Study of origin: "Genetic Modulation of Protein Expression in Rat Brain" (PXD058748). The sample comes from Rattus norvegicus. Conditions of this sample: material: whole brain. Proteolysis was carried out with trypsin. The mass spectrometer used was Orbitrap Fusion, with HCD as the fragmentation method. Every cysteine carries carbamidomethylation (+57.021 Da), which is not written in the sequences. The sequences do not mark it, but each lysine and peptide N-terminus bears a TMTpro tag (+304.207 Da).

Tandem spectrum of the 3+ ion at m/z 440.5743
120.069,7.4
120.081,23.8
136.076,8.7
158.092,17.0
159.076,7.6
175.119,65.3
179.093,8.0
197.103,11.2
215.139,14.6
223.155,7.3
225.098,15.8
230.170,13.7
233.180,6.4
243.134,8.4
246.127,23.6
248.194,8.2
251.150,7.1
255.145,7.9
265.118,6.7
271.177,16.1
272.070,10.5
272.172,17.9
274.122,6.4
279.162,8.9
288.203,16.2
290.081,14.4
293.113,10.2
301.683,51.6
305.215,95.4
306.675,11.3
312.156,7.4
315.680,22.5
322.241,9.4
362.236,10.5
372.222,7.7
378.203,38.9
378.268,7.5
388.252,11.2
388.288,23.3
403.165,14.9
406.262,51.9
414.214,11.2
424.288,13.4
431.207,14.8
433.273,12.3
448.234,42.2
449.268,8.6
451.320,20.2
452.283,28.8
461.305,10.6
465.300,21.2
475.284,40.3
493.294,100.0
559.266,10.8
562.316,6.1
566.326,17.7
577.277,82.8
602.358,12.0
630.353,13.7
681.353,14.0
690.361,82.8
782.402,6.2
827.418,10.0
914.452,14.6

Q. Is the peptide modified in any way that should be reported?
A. Nope.

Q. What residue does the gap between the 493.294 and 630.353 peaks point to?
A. Taking the difference yields 137.059, in agreement with histidine (H), residue mass 137.059.

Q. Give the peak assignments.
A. 158.092 [y1-17]; 175.119 [y1]; 197.103 [SH-28 internal]; 215.139 [LE-28 internal]; 223.155 [HL-28 internal]; 225.098 [SH internal]; 243.134 [LE internal]; 246.127 [CI-28 internal]; 251.150 [HL internal]; 271.177 [y2-17]; 272.070 [EC-18 internal]; 274.122 [CI internal]; 288.203 [y2]; 290.081 [EC internal]; 305.215 [cleaved tag]; 306.675 [b3-18^2]; 315.680 [b3^2]; 372.222 [b4^2]; 378.268 [a1]; 403.165 [LEC internal]; 406.262 [b1]; 414.214 [y6^2]; 431.207 [y3-17]; 448.234 [y3]; 465.300 [a2]; 475.284 [b2-18]; 493.294 [b2]; 559.266 [y4-18]; 577.277 [y4]; 602.358 [a3]; 630.353 [b3]; 690.361 [y5]; 827.418 [y6]; 914.452 [y7]

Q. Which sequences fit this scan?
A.
1. TSHLECIR (confidence 0.99)

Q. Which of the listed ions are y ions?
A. y1, y2, y3, y4, y5, y6 and y7.

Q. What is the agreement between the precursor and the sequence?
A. The calculated m/z is 440.5735, so the error is +1.7 ppm.

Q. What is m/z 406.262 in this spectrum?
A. m/z 406.262 is labelled b1, which refers to the first residue (T), charge 1+.